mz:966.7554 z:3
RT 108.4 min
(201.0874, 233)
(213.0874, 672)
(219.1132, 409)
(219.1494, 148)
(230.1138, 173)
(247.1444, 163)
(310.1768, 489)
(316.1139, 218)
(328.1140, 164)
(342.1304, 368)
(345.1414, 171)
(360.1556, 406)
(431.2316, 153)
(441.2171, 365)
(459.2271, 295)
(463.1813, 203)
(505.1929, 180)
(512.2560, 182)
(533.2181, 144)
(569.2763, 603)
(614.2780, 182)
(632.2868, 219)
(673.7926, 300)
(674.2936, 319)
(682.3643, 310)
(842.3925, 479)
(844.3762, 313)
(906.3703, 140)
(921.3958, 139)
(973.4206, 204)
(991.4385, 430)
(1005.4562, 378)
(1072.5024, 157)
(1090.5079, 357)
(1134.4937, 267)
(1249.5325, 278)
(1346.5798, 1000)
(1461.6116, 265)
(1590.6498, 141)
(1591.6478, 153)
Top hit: VSTQDTPDFVFAEDPDEYC[+57.0215]LGAMYK - almost certain
Mods: carbamidomethylation on C19
Mass error: +1.1 ppm
From protein: G-protein coupled receptors family 2 profile 2 domain-containing protein (A0A8R2ALP7)
Residues: 61-85
Observed mass: 2897.244 Da
Fragment matches:
* 1346.5798 = y11
* 213.0874 = int(PD)
* 569.2763 = y5
* 310.1768 = y2
* 842.3925 = y7
* 991.4385 = b9
* 219.1132 = int(FA)
* 360.1556 = int(PDF)
* 1005.4562 = y8
* 342.1304 = int(EDP)
* 441.2171 = y3
* 1090.5079 = b10
* 674.2936 = y11^2 13C
* 844.3762 = b8
* 682.3643 = y6
* 673.7926 = y11^2
* 459.2271 = int(PDFV)
* 1249.5325 = y10
* 1134.4937 = y9
* 1461.6116 = y12
* 201.0874 = int(AE)
* 632.2868 = b6
* 316.1139 = int(AED)
* 973.4206 = b9-18
* 463.1813 = int(FAED)
* 614.2780 = b6-18
* 512.2560 = y4
* 505.1929 = int(PDEY)
* 230.1138 = int(TQ)
* 345.1414 = int(TQD)
* 328.1140 = int(DPD)
* 247.1444 = int(FV)
* 1072.5024 = b10-18
* 1591.6478 = y13 13C
* 219.1494 = int(FV-28)
* 1590.6498 = y13

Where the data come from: Sample species: Bombyx mori. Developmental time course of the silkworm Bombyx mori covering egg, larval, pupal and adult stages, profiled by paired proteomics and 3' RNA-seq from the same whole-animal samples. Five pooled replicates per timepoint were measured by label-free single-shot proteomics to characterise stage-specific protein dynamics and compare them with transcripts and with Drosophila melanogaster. The sample: material: whole animal; time: egg, freshly laid (white); stage: egg. The proteins had been digested by trypsin. Fragmentation by HCD; spectra measured on Orbitrap Exploris 480.